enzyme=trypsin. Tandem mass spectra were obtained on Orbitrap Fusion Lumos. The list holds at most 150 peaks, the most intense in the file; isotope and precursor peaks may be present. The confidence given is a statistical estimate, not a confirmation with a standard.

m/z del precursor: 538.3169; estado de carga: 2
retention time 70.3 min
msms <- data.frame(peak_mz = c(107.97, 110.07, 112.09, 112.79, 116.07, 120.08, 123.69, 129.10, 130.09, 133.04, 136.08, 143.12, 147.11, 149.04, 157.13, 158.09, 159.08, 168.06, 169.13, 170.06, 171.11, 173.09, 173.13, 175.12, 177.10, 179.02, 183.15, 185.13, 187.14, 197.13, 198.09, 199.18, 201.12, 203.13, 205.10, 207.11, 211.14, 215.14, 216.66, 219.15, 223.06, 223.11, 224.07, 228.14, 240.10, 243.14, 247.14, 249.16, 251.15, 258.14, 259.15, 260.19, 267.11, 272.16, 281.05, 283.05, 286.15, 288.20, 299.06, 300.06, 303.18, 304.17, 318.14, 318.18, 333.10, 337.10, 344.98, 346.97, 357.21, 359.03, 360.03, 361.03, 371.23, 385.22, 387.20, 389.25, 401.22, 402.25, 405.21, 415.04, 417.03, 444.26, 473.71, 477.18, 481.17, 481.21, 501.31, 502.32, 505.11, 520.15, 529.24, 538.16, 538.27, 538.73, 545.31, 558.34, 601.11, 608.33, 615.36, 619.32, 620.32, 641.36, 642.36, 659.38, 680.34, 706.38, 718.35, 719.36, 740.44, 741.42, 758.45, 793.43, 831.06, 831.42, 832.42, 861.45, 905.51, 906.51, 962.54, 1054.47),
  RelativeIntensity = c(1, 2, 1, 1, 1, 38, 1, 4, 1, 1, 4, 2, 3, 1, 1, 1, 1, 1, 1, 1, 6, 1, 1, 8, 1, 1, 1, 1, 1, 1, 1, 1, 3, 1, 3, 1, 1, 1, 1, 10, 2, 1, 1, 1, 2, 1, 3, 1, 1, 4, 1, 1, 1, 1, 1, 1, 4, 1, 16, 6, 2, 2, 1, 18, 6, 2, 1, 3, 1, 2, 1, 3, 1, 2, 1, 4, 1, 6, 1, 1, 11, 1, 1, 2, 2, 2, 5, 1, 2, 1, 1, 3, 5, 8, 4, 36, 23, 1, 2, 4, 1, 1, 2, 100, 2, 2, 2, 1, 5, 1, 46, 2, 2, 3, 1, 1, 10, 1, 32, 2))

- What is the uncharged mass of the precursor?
  1074.619 Da, which is the difference m/z − 1.00728 multiplied by 2.

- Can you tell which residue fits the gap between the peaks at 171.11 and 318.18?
  They sit 147.07 apart, and that matches phenylalanine (F) (residue mass 147.07).

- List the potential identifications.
  #1 LGFVTGVVQR - 99%

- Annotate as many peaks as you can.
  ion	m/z
imm(R-NH3)	112.09
imm(F)	120.08
a2	143.12
y1-NH3	158.09
int. TG	159.08
b2	171.11
int. VT-CO	173.13
y1	175.12
int. GF-CO	177.10
int. VT	201.12
int. GF	205.10
int. FV-CO	219.15
int. VQ	228.14
int. FV	247.14
int. VTG	258.14
int. VTG iso1	259.15
y2-NH3	286.15
y2	303.18
int. GFV	304.17
b3	318.18
int. VTGV	357.21
y3-NH3	385.22
y3	402.25
int. GFVT	405.21
y8-H2O^2	444.26
y4	501.31
y4 iso1	502.32
y5	558.34
y6-NH3	642.36
y6	659.38
y7-H2O	740.44
y7-NH3	741.42
y7	758.45
y8	905.51
y8 iso1	906.51
y9	962.54

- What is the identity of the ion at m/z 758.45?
  Peak at m/z 758.45, assigned y7: the last 7 residues (VTGVVQR), charge 1+.

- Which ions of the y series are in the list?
  y1, y2, y3, y4, y5, y6, y7, y8 and y9.

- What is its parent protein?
  V-type proton ATPase subunit a (g.13599, A0A1B6GIJ6, Cuerna arida), residues 182 to 191.